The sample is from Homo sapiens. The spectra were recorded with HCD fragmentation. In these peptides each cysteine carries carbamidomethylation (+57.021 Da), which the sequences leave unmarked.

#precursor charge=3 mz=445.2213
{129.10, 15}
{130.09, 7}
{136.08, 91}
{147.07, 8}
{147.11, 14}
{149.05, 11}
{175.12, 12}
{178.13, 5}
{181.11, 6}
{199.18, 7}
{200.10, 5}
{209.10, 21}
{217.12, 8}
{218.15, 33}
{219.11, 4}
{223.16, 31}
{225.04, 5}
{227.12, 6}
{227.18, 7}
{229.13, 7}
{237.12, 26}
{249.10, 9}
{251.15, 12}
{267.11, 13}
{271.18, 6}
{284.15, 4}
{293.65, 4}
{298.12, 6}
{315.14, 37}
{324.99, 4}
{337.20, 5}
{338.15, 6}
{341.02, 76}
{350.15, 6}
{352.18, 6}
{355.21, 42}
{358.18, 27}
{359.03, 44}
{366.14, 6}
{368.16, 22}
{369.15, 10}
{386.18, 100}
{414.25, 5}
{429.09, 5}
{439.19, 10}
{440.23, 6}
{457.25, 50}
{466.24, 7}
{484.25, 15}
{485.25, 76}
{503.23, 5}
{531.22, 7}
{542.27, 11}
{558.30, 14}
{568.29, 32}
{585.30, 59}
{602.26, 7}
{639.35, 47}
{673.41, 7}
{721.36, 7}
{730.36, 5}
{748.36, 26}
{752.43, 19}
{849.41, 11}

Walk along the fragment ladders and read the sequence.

The precursor at m/z 445.2213, charge 3+, has a neutral mass of 1332.642 Da.

y ladder, starting at 19.018 for water plus a proton, read from the C-terminus:
y1 147.11: +128.09 = K
y2 218.15: +71.04 = A
y3 355.21: +137.06 = H
y4 484.25: +129.04 = E
y5 585.30: +101.05 = T
y6 748.36: +163.06 = Y
y7 849.41: +101.05 = T
Beyond the last y ion, up to the whole peptide (MH+): 484.24 = an unresolved gap

b series, read from the N-terminus, starting from a proton (1.007):
b2 315.14: +314.13 = a gap that fits Q + W (order open)
b3 386.18: +71.04 = A
b4 485.25: +99.07 = V

Sequence with mass gaps: [314.13]AVTYTEHAK.

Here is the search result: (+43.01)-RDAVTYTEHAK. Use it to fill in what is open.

314.13 = (+43.01)-RD (calculated 314.134)
Peptide mass: 1332.642 Da (calculated).

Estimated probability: 99%
Matched peaks: b3 = 386.18 | immonium Y = 136.08 | b4 = 485.25 | y5 = 585.30 | a4 = 457.25 | y3 = 355.21 | b2 = 315.14 | y2 = 218.15 | b5-H2O = 568.29 | a3 = 358.18 | y6 = 748.36 | TEH internal = 368.16 | HA internal = 209.10 | y1-H2O = 129.10 | y4 = 484.25 | y1 = 147.11 | EH internal = 267.11 | y7 = 849.41 | TEHA internal = 439.19 | b3-NH3 = 369.15 | EH-H2O internal = 249.10 | y4-H2O = 466.24 | YTEH internal = 531.22 | y1-NH3 = 130.09 | EHA internal = 338.15 | TEH-H2O internal = 350.15 | b2-NH3 = 298.12 | HA-CO internal = 181.11 | y6-H2O = 730.36 | y3-H2O = 337.20 | y5-H2O²⁺ = 284.15 | b5²⁺ = 293.65